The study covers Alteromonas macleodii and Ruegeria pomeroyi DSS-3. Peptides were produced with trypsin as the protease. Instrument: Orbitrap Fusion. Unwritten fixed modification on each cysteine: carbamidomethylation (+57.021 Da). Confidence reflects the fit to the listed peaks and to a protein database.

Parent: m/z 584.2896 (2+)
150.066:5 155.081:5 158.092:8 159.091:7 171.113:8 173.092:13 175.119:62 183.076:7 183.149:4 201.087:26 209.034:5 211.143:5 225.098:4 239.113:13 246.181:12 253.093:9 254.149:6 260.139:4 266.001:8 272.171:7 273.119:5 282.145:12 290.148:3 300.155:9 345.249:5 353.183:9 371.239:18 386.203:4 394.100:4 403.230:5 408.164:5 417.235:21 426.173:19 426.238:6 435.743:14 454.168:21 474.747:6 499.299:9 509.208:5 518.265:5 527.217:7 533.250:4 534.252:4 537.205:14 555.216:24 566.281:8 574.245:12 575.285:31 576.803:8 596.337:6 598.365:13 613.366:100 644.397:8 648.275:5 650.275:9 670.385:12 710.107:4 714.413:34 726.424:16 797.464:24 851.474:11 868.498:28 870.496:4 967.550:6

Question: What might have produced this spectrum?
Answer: GGSDHTPLLDR
Confidence in the match: near certain

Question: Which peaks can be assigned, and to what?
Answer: 158.092: y1-NH3, 175.119: y1, 183.149: int(PL-CO), 211.143: int(PL), 225.098: int(DH-CO), 239.113: int(HT), 253.093: int(DH), 273.119: y2-NH3, 290.148: y2, 386.203: y3-NH3, 403.230: y3, 417.235: y7-H2O++, 426.173: a5, 426.238: y7++, 454.168: b5, 474.747: y8-H2O++, 518.265: y9-H2O++, 527.217: a6, 537.205: b6-H2O, 555.216: b6, 575.285: p-H2O++, 596.337: y5-NH3, 613.366: y5, 714.413: y6, 851.474: y7
Apparently also in the isolation window: EAVAAQVQPVR (2+), giving 201.087: b2, 300.155: b3, 371.239: y3, 499.299: y4, 598.365: y5, 726.424: y6, 797.464: y7, 868.498: y8